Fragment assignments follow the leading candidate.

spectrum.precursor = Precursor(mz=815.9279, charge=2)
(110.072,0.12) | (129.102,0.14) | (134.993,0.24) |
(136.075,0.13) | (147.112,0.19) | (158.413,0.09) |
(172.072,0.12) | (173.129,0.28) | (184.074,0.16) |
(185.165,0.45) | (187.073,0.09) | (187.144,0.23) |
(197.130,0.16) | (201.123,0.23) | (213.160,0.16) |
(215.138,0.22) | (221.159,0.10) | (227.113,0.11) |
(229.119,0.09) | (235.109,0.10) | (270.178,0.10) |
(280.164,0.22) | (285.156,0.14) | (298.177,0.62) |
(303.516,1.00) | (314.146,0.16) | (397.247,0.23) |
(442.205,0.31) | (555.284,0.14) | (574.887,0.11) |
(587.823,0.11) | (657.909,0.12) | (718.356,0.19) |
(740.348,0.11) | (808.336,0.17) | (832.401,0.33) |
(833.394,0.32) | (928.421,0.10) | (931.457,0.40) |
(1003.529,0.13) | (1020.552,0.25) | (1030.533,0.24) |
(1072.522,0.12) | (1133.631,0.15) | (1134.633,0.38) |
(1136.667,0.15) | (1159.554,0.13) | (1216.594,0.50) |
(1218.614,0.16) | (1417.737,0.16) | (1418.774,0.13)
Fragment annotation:
m/z 227.113: y2 +HA
m/z 314.146: y3 +S
m/z 442.205: y4 +Q
m/z 555.284: y5 +I
m/z 718.356: y6 +Y
m/z 832.401: y7 +N
m/z 931.457: y8 +V
m/z 1030.533: y9 +V
m/z 1159.554: y10 +E
m/z 1216.594: y11 +G
m/z 215.138: b2 +IT
m/z 197.130: b2-H2O
m/z 298.177: b3-H2O
m/z 397.247: b4-H2O
m/z 187.144: a2
m/z 110.072: imm. H
m/z 136.075: imm. Y
Matches:
- ITTVGEVVNYIQSHA | high
Modifications: none | Share of listed intensity explained: 39% | Bonds covered: 11 of 14 | Measured neutral mass: 1629.841 Da

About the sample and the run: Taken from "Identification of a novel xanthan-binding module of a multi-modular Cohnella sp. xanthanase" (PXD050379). The sample originates from Cohnella sp. For digestion, trypsin was used. Instrument: Q Exactive HF, HCD.